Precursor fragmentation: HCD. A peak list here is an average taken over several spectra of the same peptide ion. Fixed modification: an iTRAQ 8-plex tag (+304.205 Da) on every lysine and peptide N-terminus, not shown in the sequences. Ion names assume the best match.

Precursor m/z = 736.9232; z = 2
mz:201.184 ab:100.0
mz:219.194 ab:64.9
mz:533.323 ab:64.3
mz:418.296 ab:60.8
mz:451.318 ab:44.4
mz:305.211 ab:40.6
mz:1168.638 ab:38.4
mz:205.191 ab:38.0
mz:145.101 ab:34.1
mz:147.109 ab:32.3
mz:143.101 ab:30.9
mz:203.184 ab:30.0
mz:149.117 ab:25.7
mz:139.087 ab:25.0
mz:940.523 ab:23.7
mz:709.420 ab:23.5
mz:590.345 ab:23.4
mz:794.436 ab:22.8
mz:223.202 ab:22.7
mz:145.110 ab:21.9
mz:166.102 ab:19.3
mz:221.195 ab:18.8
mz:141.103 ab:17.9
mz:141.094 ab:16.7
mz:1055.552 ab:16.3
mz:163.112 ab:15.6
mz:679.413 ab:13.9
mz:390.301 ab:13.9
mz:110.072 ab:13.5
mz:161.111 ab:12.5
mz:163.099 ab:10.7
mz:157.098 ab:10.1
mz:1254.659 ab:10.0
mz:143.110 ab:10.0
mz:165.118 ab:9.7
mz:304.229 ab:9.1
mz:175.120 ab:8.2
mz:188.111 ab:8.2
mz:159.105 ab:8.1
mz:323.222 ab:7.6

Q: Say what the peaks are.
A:
451.32: y1 +K
679.41: y3 +PM
940.52: y6 +GFG
1055.55: y7 +D
418.30: b1 +I
533.32: b2 +D
590.35: b3 +G
794.44: b5 +FG
390.30: a1
305.21: intact tag

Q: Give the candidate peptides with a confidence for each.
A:
  IDGFGPMK (0.99)

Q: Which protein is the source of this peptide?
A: Protein YjdM (yjdM, P0AFJ1), residues 95 to 102.

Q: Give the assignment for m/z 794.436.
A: m/z 794.436 is identified as b5, representing the first 5 residues (IDGFG), charge 1+.